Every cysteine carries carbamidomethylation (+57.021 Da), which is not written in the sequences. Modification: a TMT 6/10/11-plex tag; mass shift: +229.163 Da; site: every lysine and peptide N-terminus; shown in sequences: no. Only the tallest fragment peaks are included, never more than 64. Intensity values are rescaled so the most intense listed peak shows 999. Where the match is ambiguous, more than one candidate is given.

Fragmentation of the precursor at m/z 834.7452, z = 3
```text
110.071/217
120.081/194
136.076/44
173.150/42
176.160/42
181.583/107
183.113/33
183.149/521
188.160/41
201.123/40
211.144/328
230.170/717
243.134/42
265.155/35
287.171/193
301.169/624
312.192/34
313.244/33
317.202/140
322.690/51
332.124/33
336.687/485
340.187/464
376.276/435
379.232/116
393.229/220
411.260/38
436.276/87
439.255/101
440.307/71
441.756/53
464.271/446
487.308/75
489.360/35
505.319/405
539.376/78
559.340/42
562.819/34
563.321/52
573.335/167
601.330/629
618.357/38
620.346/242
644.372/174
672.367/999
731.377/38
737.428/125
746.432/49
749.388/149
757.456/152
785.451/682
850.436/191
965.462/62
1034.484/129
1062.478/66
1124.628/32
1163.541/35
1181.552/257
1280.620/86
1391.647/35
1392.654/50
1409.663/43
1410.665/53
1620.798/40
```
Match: SFHAIPIEVFS(+79.97)DTEDEK
Certainty: 0.99
Other contenders: -
Theoretical neutral mass: 2501.2133 Da
Share of listed intensity explained: 86%
Cleavages seen: 13 of 16
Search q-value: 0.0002
Taxon: Plasmodium falciparum
Peak identities:
110.071  immonium H
120.081  immonium F
183.149  int IP-CO
211.144  int IP
230.170  cleaved tag
243.134  int IE
301.169  b3^2
317.202  b1
336.687  b4^2
340.187  int PIE
376.276  y1
393.229  b5^2
436.276  a2
439.255  int PIEV
441.756  b6^2
464.271  b2
487.308  y2-H2O
505.319  y2
562.819  b8^2
573.335  a3
601.330  b3
620.346  y3
644.372  a4
672.367  b4
731.377  y4-H2O
749.388  y4
757.456  a5
785.451  b5
850.436  y5
965.462  y6
1034.484  y7-H3PO4
1124.628  b8
1181.552  y8-H3PO4
1280.620  y9-H3PO4
1409.663  y10-H3PO4
1410.665  y10-H3PO4 iso1

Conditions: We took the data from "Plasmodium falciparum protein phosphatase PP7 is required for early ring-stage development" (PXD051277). Sample species: Plasmodium falciparum 3D7. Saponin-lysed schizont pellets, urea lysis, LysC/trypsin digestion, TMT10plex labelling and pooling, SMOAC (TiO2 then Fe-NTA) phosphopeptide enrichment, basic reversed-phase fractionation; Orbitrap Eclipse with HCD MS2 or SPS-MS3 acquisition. Experimental condition: strain: 3D7 DiCre PP7-HA:loxP; material: schizonts (saponin-lysed parasite pellet); medium: RPMI 1640 with Albumax II in human erythrocytes; extract: SMOAC phosphopeptide enrichment, basic reversed-phase fractionation; tmt channels: vehicle (DMSO) vs rapamycin-induced PP7 disruption, 5 each; fraction: fraction 4. Cleavage enzyme: trypsin. Instrument: Orbitrap Eclipse (fragmentation by HCD).